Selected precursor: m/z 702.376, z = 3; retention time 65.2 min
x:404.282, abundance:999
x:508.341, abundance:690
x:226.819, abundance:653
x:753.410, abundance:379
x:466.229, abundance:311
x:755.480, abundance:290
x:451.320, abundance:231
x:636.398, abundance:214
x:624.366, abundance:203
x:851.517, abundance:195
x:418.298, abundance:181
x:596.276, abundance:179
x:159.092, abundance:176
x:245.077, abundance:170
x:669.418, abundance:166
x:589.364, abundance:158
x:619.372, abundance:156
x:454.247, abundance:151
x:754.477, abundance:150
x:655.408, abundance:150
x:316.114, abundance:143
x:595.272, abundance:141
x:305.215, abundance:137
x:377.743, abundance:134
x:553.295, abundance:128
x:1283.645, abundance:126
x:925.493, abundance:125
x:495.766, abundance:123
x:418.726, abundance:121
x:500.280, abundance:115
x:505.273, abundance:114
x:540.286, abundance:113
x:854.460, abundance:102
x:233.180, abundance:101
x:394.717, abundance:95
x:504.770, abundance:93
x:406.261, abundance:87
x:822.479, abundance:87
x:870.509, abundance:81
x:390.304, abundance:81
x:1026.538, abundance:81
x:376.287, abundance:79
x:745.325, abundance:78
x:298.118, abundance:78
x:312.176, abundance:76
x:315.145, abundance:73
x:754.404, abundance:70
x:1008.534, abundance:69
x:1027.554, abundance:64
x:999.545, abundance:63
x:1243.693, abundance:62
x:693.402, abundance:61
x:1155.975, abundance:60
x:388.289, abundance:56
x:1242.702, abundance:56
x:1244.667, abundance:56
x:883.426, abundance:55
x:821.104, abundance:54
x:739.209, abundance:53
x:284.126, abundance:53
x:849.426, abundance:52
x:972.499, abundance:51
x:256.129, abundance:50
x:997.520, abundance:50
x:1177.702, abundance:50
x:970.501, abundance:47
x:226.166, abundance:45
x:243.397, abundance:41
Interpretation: [+304.2071]-TFAETATAGEWQGK[+304.2071]
Confidence: 99%
Modifications: a TMTpro tag on the N-terminus and a TMTpro tag on K14; Molecular formula: C82[13C]14H147N19[15N]4O29; Monoisotopic mass: 2104.1086 Da; Intensity explained: 34%
Fragment assignments: 159.092 = imm W | 226.166 = y1^2 | 305.215 = cleaved tag | 406.261 = b1 | 451.320 = y1 | 495.766 = y6-H2O^2 | 504.770 = y6^2 | 505.273 = y6^2 M+1 | 508.341 = y2 | 540.286 = y7^2 | 619.372 = y3-NH3 | 624.366 = b3 | 636.398 = y3 | 753.410 = b4 | 822.479 = y4 | 854.460 = b5 | 925.493 = b6 | 1008.534 = y6 | 1026.538 = b7 | 1283.645 = b10

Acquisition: Proteins were proteolysed with trypsin. Instrument for these spectra: Orbitrap Fusion Lumos.